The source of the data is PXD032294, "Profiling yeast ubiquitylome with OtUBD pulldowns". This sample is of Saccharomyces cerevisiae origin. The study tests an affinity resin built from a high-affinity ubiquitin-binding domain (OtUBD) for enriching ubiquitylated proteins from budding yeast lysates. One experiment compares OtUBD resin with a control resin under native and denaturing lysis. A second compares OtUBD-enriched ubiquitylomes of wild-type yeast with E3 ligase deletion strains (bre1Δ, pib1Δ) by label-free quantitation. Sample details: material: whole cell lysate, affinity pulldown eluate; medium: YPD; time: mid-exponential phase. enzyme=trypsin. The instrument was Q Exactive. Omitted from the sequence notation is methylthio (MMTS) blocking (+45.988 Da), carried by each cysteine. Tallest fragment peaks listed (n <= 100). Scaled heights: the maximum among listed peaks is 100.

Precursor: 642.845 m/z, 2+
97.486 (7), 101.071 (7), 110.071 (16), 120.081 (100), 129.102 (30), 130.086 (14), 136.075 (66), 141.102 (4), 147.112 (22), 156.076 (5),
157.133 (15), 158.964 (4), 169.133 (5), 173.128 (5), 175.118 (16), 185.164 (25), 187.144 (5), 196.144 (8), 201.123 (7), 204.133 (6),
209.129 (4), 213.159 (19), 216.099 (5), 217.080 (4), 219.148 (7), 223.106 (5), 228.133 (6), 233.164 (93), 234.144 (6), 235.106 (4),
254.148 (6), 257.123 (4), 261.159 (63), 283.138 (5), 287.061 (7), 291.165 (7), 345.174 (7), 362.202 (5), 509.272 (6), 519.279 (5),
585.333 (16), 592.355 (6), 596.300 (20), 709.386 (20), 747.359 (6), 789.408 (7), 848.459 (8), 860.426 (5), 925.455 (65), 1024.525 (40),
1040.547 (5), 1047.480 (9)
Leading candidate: LFVSELSFQSK
Certainty: 99%
Other possibilities: none in contention
Mods: none | Formula: C60H93N13O18 | Protein's organism: Saccharomyces cerevisiae | Order not shown by the fragments: L1-F2, S4-E5
Peak assignments:
101.071  immonium Q
120.081  immonium F
129.102  y1-H2O
130.086  y1-NH3
147.112  y1
173.128  int(LS-CO)
201.123  int(LS)
216.099  int(QS)
217.080  int(SE)
233.164  a2
234.144  y2
235.106  int(SF)
261.159  b2
345.174  y3-NH3
362.202  y3
509.272  y4
596.300  y5
709.386  y6
925.455  y8
1024.525  y9